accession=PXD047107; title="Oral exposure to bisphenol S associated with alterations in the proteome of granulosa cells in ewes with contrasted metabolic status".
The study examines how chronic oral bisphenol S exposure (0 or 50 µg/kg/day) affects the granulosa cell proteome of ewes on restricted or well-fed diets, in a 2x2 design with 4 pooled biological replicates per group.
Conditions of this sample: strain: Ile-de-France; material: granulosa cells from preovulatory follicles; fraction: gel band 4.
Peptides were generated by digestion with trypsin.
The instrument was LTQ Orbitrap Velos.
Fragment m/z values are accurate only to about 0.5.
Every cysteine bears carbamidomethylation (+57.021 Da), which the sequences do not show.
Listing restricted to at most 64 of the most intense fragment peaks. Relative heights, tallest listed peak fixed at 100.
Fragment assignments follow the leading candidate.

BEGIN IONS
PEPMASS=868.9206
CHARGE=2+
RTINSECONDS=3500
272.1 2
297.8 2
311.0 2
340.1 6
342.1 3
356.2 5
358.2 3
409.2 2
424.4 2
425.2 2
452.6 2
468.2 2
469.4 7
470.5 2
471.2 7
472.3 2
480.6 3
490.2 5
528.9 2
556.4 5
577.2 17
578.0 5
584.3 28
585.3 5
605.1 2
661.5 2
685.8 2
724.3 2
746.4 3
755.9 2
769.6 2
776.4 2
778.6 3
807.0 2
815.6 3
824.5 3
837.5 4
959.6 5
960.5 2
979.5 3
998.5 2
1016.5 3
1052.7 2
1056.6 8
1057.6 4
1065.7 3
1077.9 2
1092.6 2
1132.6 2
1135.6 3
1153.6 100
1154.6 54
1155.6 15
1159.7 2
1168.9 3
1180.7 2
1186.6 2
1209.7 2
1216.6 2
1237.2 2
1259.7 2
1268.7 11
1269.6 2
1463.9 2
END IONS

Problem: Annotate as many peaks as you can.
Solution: [(356.2, "b3"), (469.4, "b4"), (470.5, "b4 isotope"), (480.6, "y8++"), (490.2, "y4"), (528.9, "y9++"), (556.4, "a5"), (577.2, "y10++"), (584.3, "b5"), (585.3, "b5 isotope"), (778.6, "b7"), (959.6, "y8"), (960.5, "y8 isotope"), (1056.6, "y9"), (1057.6, "y9 isotope"), (1135.6, "y10-H2O"), (1153.6, "y10"), (1154.6, "y10 isotope"), (1268.7, "y11"), (1269.6, "y11 isotope")]

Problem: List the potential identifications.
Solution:
1) LLELDPPPEQDAEDR (confidence 0.99)

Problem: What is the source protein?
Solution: Myeloid antimicrobial peptide (Map-34, P79360), residues 57 to 71 (not unique: other genes encoding it, 1).

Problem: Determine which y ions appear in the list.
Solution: y4, y8, y9, y10 and y11.

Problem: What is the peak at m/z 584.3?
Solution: The ion b5 accounts for m/z 584.3: the first 5 residues (LLELD), charge 1+.

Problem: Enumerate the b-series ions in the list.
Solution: b3, b4, b5 and b7.